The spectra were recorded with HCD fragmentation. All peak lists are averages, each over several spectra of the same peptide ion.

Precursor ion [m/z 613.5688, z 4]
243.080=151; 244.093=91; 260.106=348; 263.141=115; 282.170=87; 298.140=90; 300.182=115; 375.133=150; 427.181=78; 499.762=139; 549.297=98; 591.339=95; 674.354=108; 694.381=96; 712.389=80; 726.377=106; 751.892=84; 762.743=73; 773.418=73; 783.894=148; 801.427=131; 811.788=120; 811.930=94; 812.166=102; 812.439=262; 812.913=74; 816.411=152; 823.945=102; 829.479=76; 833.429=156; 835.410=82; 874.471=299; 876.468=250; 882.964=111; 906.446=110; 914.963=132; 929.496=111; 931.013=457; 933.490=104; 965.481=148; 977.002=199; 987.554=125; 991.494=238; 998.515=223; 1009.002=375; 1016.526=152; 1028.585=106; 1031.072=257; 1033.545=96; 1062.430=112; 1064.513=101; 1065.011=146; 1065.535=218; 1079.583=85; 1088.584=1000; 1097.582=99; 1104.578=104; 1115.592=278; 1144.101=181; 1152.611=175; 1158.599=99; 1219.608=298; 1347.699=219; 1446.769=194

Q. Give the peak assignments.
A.
  244.093 internal QD
  591.339 y5
  674.354 b12^2
  773.418 y14^2
  801.427 y7-18
  823.945 y15^2
  874.471 y16^2
  876.468 y8
  931.013 y17^2
  987.554 y18^2
  991.494 y9
  1031.072 y19^2
  1152.611 y21^2
  1219.608 y11
  1347.699 b12
  1446.769 y13

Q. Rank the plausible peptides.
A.
#1 M(+15.99)QDSILTTVVKDIDGEVTTLEK (confident, 99%)

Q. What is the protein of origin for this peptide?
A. Thioredoxin/glutathione peroxidase BtuE (btuE, P06610), residues 1 to 22.